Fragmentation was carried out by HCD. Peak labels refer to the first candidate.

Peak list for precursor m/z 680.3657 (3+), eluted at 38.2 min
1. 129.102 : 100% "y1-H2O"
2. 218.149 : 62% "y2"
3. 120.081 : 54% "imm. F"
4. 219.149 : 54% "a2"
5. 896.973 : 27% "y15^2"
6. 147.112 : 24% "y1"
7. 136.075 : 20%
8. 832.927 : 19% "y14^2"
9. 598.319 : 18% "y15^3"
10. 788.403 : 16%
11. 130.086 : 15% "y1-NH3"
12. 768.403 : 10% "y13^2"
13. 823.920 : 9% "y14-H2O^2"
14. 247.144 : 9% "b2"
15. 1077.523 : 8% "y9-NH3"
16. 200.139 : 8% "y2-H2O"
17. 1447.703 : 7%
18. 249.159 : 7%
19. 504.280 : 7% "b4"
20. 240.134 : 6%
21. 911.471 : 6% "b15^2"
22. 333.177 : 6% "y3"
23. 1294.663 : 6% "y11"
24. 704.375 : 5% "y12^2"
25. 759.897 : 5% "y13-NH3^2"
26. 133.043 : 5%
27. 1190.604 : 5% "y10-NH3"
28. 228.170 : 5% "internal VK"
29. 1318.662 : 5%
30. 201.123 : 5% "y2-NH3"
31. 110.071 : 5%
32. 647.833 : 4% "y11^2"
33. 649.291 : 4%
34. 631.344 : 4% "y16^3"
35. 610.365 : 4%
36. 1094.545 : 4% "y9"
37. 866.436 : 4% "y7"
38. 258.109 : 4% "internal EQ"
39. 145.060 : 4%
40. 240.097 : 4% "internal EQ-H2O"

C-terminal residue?
It is lysine (K).

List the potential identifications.
FVKEQLSLLDRFTEDAK (confidence 0.99)